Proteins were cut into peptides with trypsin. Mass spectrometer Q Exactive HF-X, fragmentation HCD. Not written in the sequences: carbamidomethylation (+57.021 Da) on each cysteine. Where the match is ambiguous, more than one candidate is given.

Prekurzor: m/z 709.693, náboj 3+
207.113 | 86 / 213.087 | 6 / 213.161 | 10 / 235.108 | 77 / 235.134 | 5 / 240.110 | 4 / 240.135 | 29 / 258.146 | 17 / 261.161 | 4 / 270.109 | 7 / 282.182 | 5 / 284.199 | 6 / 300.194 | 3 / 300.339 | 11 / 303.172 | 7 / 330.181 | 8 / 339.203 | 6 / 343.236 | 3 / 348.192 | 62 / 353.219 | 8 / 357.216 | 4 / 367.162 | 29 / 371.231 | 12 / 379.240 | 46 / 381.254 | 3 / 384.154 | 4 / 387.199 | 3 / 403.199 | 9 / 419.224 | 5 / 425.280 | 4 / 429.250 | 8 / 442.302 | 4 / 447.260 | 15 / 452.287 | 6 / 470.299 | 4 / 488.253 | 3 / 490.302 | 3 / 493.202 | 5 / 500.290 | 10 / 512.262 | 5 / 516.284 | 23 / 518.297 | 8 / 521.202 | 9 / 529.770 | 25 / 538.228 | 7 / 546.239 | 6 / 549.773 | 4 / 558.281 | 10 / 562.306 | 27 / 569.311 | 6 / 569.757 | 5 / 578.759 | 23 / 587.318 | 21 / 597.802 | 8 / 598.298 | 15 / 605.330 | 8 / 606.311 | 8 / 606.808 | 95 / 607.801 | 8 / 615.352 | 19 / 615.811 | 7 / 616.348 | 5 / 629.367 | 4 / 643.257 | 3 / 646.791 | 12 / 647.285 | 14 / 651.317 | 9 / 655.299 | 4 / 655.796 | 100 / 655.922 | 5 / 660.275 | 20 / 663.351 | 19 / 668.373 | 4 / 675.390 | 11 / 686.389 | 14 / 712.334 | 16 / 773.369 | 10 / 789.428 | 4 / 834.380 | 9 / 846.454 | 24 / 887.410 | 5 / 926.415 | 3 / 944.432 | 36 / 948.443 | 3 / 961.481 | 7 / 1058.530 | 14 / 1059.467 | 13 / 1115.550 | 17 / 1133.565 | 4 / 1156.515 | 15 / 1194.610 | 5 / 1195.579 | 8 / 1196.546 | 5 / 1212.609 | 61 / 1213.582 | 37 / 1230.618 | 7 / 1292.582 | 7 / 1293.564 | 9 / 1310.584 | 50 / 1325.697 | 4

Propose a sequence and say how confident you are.
SFLVASVLPGPDGNINS[+79.9663]PTR[+6.0201] (99%)

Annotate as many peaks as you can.
207.113 (a2), 213.087 (PD internal), 213.161 (LV internal), 235.108 (b2), 240.135 (VAS-H2O internal), 258.146 (VAS internal), 261.161 (FL internal), 270.109 (GPD internal), 282.182 (SVL-H2O internal), 284.199 (LVA internal), 300.194 (SVL internal), 330.181 (b3-H2O), 348.192 (b3), 357.216 (VASV internal), 367.162 (PGPD internal), 371.231 (LVAS internal), 379.240 (y3), 384.154 (PDGN internal), 429.250 (b4-H2O), 447.260 (b4), 490.302 (a5), 500.290 (b5-H2O), 518.297 (b5), 529.770 (y10-H3PO4²⁺), 538.228 (PGPDGN internal), 546.239 (y4), 558.281 (y11-H3PO4²⁺), 562.306 (y5-H3PO4), 569.757 (y10-H2O²⁺), 578.759 (y10²⁺), 587.318 (b6-H2O), 605.330 (b6), 606.808 (y12-H3PO4²⁺), 643.257 (y5-NH3), 646.791 (y12-H2O²⁺), 647.285 (y12-NH3²⁺), 655.796 (y12²⁺), 660.275 (y5), 663.351 (y13-H3PO4²⁺), 675.390 (y6-H3PO4), 686.389 (b7-H2O), 712.334 (y13²⁺), 773.369 (y6), 789.428 (y7-H3PO4), 846.454 (y8-H3PO4), 887.410 (y7), 926.415 (y8-H2O), 944.432 (y8), 961.481 (y9-H3PO4), 1058.530 (y10-H3PO4), 1059.467 (y9), 1115.550 (y11-H3PO4), 1156.515 (y10), 1212.609 (y12-H3PO4), 1292.582 (y12-H2O), 1293.564 (y12-NH3), 1310.584 (y12), 1325.697 (y13-H3PO4)

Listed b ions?
b2, b3, b4, b5 and b6.